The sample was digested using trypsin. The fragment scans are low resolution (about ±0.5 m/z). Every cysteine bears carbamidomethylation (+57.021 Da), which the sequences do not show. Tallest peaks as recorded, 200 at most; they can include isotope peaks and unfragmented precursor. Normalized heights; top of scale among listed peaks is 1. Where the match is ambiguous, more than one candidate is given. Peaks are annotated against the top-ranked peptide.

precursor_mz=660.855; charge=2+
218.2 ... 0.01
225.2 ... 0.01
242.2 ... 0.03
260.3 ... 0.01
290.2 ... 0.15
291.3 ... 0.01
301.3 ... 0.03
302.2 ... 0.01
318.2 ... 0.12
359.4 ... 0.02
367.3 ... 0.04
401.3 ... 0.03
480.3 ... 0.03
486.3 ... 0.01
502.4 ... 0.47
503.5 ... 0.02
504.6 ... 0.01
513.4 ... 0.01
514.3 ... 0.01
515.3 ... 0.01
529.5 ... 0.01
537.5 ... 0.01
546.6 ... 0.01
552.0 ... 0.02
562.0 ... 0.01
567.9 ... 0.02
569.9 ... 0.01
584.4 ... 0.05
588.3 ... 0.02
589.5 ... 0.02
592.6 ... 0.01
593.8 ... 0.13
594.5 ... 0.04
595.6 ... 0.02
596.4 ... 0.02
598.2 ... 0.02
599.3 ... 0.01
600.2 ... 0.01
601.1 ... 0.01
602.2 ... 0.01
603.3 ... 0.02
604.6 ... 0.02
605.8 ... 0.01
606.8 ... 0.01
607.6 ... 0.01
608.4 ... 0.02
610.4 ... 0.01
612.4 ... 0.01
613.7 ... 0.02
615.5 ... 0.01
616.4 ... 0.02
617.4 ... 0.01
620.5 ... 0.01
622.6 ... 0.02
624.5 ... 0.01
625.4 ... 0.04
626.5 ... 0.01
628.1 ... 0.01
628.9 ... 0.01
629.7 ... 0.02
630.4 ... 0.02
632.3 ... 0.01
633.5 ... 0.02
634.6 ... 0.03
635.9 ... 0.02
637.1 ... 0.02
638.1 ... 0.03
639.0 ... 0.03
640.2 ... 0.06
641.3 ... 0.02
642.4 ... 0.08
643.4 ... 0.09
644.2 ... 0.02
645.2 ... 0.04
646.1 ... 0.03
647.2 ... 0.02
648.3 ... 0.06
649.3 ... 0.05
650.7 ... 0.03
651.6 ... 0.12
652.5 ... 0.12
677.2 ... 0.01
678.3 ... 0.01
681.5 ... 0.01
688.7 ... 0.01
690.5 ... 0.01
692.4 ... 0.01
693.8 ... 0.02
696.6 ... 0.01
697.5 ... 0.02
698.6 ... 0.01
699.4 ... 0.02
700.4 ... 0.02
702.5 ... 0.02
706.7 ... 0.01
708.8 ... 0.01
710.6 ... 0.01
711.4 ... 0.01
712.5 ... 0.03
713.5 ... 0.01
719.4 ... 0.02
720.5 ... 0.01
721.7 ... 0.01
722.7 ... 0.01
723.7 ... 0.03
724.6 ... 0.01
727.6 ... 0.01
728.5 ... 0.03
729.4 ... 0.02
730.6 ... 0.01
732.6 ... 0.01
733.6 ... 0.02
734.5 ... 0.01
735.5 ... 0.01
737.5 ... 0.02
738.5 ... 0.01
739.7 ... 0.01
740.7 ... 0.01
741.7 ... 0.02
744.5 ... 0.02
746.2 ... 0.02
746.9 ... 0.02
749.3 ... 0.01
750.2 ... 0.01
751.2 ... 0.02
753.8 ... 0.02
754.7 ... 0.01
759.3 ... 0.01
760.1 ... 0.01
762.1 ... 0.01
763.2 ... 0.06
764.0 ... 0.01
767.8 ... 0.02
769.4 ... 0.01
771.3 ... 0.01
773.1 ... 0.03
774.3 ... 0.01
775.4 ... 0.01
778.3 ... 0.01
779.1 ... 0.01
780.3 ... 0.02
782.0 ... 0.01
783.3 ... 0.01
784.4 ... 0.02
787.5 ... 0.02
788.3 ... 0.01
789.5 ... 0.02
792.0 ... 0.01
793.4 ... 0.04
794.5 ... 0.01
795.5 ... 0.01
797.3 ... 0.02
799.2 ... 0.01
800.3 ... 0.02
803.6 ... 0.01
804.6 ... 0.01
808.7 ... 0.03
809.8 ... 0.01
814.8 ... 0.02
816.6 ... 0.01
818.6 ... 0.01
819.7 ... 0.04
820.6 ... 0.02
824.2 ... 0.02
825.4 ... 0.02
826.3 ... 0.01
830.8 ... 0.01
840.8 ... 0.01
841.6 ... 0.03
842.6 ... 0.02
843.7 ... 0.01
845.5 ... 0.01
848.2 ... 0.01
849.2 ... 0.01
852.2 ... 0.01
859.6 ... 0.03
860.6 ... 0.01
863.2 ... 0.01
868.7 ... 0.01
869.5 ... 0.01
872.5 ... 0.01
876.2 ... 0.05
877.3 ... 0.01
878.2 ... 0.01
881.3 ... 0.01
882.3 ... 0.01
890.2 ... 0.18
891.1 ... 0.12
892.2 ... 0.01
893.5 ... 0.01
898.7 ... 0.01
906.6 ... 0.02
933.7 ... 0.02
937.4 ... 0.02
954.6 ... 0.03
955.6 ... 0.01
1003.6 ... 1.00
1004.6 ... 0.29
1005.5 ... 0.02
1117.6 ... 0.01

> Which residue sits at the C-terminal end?
It is lysine (K).

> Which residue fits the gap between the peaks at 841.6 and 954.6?
Between the peaks lies a gap of 113.0, matching leucine or isoleucine (L/I), for which the residue mass is 113.1.

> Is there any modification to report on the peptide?
No reportable modification.

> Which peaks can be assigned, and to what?
y3 +YGK 367.3
y4 +L 480.3
y7 +EAI 793.4
y8 +L 906.6
y9 +P 1003.6
y9++ 502.4
b2 +WM 318.2
b6 728.5
b7 +I 841.6
b8 +L 954.6
a2 290.2
precursor-H2O++ 651.6
b6 isotope 729.4
y7 isotope 794.5
b8 isotope 955.6
y9 isotope 1004.6

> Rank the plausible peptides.
WMPLEAILYGK
Chance of being right: 99%
Runners-up: none

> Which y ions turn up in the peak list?
y3, y4, y7, y8 and y9.

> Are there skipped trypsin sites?
Zero missed sites.

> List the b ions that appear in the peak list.
b2, b6, b7 and b8.